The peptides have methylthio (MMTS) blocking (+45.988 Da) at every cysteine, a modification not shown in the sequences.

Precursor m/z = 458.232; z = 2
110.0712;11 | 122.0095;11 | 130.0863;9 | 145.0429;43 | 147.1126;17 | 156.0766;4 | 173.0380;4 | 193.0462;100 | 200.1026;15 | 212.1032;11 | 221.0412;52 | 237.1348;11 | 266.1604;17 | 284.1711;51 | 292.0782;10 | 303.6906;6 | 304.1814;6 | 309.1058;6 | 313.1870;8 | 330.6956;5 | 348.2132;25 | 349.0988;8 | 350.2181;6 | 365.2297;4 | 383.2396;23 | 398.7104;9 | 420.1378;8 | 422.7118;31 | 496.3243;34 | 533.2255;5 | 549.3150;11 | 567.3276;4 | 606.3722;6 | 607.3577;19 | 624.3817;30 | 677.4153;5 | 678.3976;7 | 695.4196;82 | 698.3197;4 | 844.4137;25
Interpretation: ACAQIVHK
Chance of being right: 99%
Also possible: none in contention
PTMs: only the fixed ones
Molecular formula: C38H66N12O10S2
Calculated mass: 914.4466 Da
Protein: Cystathionine gamma-lyase (Cth, P18757)
Position in protein: 170-177
Organism: Rattus norvegicus
Precursor neutral mass: 914.449 Da
Assignments:
- 147.1126: y1
- 284.1711: y2
- 383.2396: y3
- 496.3243: y4
- 624.3817: y5
- 695.4196: y6
- 348.2132: y6^2
- 844.4137: y7
- 422.7118: y7^2
- 221.0412: b2
- 292.0782: b3
- 420.1378: b4
- 533.2255: b5
- 130.0863: y1-NH3
- 266.1604: y2-H2O
- 365.2297: y3-H2O
- 607.3577: y5-NH3
- 304.1814: y5-NH3^2
- 678.3976: y6-NH3
- 193.0462: a2
- 200.1026: internal AQ
- 237.1348: internal VH
- 313.1870: internal AQI
- 349.0988: internal CAQ
- 350.2181: internal IVH
- 110.0712: Imm-H

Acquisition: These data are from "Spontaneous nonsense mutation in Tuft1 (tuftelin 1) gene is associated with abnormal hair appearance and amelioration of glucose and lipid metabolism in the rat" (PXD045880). Sample species: Rattus norvegicus. Sample details: strain: BXH6 recombinant inbred; material: liver; genotype: wild type. The digesting enzyme was trypsin. Spectra from Orbitrap Exploris 480, fragmentation method HCD.